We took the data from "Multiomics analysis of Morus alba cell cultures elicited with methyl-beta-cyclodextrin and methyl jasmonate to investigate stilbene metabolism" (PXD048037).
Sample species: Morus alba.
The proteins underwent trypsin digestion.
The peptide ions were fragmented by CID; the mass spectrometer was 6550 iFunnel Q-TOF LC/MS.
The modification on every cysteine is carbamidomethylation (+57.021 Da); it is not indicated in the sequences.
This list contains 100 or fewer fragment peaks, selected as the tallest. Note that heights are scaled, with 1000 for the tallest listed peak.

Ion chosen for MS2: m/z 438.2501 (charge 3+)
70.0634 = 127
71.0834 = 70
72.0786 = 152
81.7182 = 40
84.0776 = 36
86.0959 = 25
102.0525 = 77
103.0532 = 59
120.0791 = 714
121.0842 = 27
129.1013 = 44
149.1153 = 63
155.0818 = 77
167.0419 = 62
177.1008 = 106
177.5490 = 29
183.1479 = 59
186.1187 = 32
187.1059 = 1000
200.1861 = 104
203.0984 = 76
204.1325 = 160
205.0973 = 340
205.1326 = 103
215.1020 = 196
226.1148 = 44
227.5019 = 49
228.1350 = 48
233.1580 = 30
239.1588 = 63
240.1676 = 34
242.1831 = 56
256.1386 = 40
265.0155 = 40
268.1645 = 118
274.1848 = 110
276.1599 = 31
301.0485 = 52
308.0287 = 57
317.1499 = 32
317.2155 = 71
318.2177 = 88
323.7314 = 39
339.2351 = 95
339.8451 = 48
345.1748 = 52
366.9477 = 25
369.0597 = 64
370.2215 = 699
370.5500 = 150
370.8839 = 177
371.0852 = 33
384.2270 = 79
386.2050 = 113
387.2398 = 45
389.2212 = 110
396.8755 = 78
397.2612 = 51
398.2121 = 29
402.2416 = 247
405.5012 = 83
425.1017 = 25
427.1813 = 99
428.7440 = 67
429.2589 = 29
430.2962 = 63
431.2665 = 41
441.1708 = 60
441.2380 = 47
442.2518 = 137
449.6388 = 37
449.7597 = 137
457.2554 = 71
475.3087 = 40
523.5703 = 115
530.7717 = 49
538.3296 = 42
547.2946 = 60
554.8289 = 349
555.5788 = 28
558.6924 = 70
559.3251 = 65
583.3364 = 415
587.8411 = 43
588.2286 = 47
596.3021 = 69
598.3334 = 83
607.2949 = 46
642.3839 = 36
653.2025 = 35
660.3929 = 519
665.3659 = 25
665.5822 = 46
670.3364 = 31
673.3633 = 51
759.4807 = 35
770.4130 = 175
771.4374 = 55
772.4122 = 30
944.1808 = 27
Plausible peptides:
- FGPIKPDGVQVR	firm, 99%
Modified residues: none | Intensity explained: 39% | Bond coverage: 7 of 11 | Observed mass: 1311.728 Da | Order taken from the database: P3-I4, D7-V9, V11-R12
Fragment annotation: y(2) = 274.1848, y(3) = 402.2416, y(6) = 673.3633, y(7) = 770.4130, y(8)(2+) = 449.7597, y(10)(2+) = 554.8289, y(10)(3+) = 370.2215, y(11)(2+) = 583.3364, b(2) = 205.0973, y(8)-17(2+) = 441.2380, b(8)-17(2+) = 398.2121, a(2) = 177.1008, internal GPI = 268.1645, internal GVQV = 384.2270, internal PDGVQV = 596.3021, P immonium = 70.0634, V immonium = 72.0786, L/I immonium = 86.0959, F immonium = 120.0791, F immonium iso1 = 121.0842